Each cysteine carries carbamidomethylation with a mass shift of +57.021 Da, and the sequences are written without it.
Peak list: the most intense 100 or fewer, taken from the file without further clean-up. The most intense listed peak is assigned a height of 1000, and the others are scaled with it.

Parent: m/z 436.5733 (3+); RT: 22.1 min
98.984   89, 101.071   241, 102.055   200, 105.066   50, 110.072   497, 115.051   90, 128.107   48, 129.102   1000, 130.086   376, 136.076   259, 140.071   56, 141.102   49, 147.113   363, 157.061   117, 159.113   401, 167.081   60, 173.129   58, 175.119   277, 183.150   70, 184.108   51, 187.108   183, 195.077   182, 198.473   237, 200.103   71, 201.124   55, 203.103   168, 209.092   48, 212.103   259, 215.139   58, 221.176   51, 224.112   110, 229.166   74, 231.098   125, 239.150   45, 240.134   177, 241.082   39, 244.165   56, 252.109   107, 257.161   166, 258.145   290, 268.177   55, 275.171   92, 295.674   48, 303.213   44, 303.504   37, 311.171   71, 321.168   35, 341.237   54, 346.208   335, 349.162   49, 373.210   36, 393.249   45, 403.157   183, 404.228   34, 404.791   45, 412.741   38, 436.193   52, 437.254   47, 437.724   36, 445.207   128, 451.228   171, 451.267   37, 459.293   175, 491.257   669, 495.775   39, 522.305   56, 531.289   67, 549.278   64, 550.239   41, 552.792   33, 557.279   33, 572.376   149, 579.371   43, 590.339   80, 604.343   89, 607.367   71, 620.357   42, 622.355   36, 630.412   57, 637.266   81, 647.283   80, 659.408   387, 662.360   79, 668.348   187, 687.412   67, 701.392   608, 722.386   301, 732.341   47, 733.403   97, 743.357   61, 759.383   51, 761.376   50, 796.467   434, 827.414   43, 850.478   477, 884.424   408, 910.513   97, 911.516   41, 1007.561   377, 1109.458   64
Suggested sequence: VSNPNHSIIAQK
Conf.: 0.99
Chemical formula: C56H94N18O18 | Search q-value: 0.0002 | Source protein: 4'-phosphopantetheine phosphatase (G4VQ30) | Species: Schistosoma mansoni | Stretches of unproven order: V1-S2
Annotation:
101.071 imm(Q)
110.072 imm(H)
129.102 y(1)-H2O
130.086 y(1)-NH3
147.113 y(1)
159.113 a(2)
187.108 b(2)
257.161 y(2)-H2O
258.145 y(2)-NH3
275.171 y(2)
346.208 y(3)
349.162 internal PNH
436.193 internal PNHS
451.267 internal HSII
459.293 y(4)
495.775 y(9)-NH3++
549.278 internal PNHSI
552.792 y(10)-NH3++
572.376 y(5)
659.408 y(6)
662.360 internal PNHSII
796.467 y(7)
910.513 y(8)
911.516 y(8) 13C
1007.561 y(9)
Likely co-fragmented peptide: KRPPQPLSAASR, charge 3, m/z 436.59; its peaks: y(1) 175.119, y(4) 404.228, y(5) 491.257, y(6) 604.343, b(5) 607.367, y(7) 701.392

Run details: Sample source (organism): Schistosoma mansoni. Recorded for this sample: material: esophageal fragment; time: adult, 45 days after mouse infection. Proteins were proteolysed with trypsin.